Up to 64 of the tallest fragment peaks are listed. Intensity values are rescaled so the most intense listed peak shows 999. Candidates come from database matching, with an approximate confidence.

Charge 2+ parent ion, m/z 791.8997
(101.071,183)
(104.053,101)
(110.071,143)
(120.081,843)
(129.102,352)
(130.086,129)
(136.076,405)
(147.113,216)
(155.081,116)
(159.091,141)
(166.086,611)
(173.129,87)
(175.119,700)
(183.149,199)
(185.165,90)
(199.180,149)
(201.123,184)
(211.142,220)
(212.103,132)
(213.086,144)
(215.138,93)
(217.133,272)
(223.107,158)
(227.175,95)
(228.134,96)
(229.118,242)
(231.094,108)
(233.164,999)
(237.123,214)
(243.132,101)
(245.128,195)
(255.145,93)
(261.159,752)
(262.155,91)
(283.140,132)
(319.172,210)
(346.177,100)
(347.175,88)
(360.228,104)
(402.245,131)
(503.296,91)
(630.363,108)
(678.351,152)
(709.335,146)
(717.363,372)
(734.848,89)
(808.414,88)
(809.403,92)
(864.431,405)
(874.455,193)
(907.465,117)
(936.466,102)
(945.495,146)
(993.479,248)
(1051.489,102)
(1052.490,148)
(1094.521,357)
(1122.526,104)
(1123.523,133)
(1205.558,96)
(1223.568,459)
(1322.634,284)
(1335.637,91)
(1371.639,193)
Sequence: FIVETEFGQNVGSR
Match confidence: 99%
Modified residues: none
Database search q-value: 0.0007
Source protein: cellulase (PCOR1329_LOCUS44347, A0ABN9U350)
Location: 111-124
Stretches of unproven order: F1-I2, G8-V11, G12-S13
Peak labels:
(101.071,183) immonium Q
(104.053,101) ?
(110.071,143) ?
(120.081,843) immonium F
(129.102,352) ?
(130.086,129) ?
(136.076,405) ?
(147.113,216) ?
(155.081,116) ?
(159.091,141) ?
(166.086,611) ?
(173.129,87) ?
(175.119,700) y1
(183.149,199) ?
(185.165,90) ?
(199.180,149) ?
(201.123,184) VE-CO internal
(211.142,220) ?
(212.103,132) ?
(213.086,144) ?
(215.138,93) ?
(217.133,272) ?
(223.107,158) ?
(227.175,95) ?
(228.134,96) ?
(229.118,242) VE internal
(231.094,108) ?
(233.164,999) a2
(237.123,214) ?
(243.132,101) ?
(245.128,195) ?
(255.145,93) ?
(261.159,752) b2
(262.155,91) ?
(283.140,132) ?
(319.172,210) y3
(346.177,100) ?
(347.175,88) ?
(360.228,104) b3
(402.245,131) ?
(503.296,91) ?
(630.363,108) ?
(678.351,152) ?
(709.335,146) ?
(717.363,372) y7
(734.848,89) ?
(808.414,88) ?
(809.403,92) ?
(864.431,405) y8
(874.455,193) ?
(907.465,117) ?
(936.466,102) ?
(945.495,146) ?
(993.479,248) y9
(1051.489,102) ?
(1052.490,148) ?
(1094.521,357) y10
(1122.526,104) ?
(1123.523,133) ?
(1205.558,96) y11-H2O
(1223.568,459) y11
(1322.634,284) y12
(1335.637,91) ?
(1371.639,193) ?

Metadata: Sample: Prorocentrum donghaiense. Sample details: material: cells (field phytoplankton); setting: coastal sea, dinoflagellate bloom area; extract: tryptic peptides, high-pH reversed-phase fraction. enzyme=trypsin. Acquisition details: instrument Q Exactive HF, fragmentation HCD.